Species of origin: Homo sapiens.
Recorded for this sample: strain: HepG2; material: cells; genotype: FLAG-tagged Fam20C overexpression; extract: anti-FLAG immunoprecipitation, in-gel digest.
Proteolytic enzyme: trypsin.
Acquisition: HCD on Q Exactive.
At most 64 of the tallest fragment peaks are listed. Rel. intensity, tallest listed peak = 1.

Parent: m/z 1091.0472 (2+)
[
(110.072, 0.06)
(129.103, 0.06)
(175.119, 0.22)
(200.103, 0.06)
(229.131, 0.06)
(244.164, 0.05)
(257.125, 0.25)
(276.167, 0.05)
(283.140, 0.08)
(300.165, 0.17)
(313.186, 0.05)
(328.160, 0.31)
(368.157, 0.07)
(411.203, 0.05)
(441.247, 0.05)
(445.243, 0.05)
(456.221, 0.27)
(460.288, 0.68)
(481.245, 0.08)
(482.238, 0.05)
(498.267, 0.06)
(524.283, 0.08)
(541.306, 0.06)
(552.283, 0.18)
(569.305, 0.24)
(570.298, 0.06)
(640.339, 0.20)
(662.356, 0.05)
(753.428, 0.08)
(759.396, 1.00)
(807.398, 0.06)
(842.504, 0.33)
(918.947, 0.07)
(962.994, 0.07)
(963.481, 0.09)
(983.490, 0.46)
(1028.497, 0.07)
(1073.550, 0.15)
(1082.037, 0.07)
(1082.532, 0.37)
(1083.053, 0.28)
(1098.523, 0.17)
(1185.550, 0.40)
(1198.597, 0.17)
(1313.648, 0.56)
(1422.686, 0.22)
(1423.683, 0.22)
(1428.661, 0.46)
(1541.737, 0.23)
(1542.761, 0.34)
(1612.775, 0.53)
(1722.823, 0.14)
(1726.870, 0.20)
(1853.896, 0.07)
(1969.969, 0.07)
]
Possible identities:
1. AGGAAQLALDKSDSHPSDALTR - 99%
Modifications: none
Chemical formula: C90H149N29O34
Theoretical neutral mass: 2180.0822 Da
Explained intensity: 76%
Observed mass: 2180.080 Da
Fragment ions:
ion	m/z
immonium H	110.072
y1	175.119
int(AQ)	200.103
a4	229.131
b4	257.125
y2	276.167
a5	300.165
int(AQL)	313.186
b5	328.160
b6	456.221
y4	460.288
a7	541.306
b7-NH3	552.283
b7	569.305
b8	640.339
y6	662.356
b9	753.428
y7	759.396
y17-NH3 2+	918.947
y18 2+	962.994
y9	983.490
precursor-H2O 2+	1082.037
precursor-NH3 2+	1082.532
y10	1098.523
y11	1185.550
b13	1198.597
y12	1313.648
b15	1422.686
b15 isotope	1423.683
y13	1428.661
y14	1541.737
y15	1612.775